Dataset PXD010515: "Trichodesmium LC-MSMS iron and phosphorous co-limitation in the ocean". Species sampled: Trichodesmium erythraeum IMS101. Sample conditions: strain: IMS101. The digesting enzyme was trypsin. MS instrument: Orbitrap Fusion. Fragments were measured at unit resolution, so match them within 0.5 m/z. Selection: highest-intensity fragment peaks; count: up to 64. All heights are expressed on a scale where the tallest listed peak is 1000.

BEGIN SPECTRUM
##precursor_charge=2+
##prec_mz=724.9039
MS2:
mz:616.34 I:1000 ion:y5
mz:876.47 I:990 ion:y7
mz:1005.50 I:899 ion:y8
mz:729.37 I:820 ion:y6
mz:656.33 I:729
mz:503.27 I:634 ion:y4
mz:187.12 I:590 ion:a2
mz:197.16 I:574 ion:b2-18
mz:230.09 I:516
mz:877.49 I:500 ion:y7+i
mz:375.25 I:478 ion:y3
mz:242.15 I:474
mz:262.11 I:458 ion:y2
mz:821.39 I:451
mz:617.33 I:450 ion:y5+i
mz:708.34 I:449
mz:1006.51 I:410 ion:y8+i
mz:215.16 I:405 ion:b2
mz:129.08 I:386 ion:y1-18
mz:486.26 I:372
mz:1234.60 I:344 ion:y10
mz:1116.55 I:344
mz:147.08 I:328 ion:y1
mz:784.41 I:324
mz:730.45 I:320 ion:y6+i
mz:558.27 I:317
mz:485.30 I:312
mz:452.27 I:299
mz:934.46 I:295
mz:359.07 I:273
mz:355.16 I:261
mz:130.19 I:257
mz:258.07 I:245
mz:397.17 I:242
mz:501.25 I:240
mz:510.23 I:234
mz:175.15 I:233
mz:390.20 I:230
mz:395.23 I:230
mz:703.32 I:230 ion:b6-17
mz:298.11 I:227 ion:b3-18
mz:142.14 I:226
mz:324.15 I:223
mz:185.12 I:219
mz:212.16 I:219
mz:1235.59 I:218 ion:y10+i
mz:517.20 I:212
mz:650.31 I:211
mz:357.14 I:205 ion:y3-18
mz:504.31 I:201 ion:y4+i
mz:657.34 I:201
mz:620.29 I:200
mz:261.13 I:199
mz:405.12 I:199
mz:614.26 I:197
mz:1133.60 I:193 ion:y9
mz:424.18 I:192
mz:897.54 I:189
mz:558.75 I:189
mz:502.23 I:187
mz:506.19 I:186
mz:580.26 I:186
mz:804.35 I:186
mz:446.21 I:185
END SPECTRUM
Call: ITTQEFLLQLDK (prob. 99%)
Calculated monoisotopic mass: 1447.7922 Da; Share of listed intensity explained: 49%; Cleavages seen: 10 of 11; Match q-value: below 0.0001; Source protein: TENA/THI-4 protein (Tery_0845, Q117R9); Neutral mass: 1447.793 Da